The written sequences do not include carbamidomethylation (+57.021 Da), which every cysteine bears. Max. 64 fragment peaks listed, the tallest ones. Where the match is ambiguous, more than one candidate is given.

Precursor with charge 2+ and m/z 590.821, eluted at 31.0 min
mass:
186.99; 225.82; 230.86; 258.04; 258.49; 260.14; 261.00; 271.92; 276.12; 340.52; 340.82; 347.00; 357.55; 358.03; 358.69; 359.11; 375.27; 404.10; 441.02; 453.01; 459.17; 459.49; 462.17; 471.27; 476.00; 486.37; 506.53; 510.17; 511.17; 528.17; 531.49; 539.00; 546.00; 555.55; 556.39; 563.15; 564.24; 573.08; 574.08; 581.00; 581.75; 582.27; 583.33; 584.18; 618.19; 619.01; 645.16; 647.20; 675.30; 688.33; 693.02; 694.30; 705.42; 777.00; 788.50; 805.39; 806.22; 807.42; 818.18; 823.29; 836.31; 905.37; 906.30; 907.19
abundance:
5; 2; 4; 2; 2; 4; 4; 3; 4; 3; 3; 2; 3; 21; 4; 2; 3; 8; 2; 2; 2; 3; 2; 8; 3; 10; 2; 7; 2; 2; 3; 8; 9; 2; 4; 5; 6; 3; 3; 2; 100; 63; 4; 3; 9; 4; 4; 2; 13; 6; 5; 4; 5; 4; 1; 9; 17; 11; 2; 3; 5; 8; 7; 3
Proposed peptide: QFVTSFLPNK (confidence 99%)
Modified residues: none | Formula: C56H85N13O15 | Protein match: PRIT domain-containing protein (A0AAU7BBB6) | Stretches of unproven order: Q1-F2, P8-K10
Identified fragments:
258.04,b2-H2O
276.12,b2
347.00,a3
358.03,y3 or b3-NH3
375.27,b3
459.17,b4-NH3
471.27,y4
476.00,b4
546.00,b5-NH3
563.15,b5
581.75,parent-H2O²⁺
618.19,y5
619.01,y5 M+1
688.33,y6-NH3
705.42,y6
805.39,b7-H2O
806.22,y7 or b7-NH3
823.29,b7
905.37,y8

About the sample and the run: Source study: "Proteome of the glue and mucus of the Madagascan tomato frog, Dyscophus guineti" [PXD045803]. Sample from Dyscophus guineti. The sample: time: adult. The proteins had been digested by trypsin. The instrument in this experiment was Q Exactive. Fragment masses are of low resolution, good to about 0.5 m/z.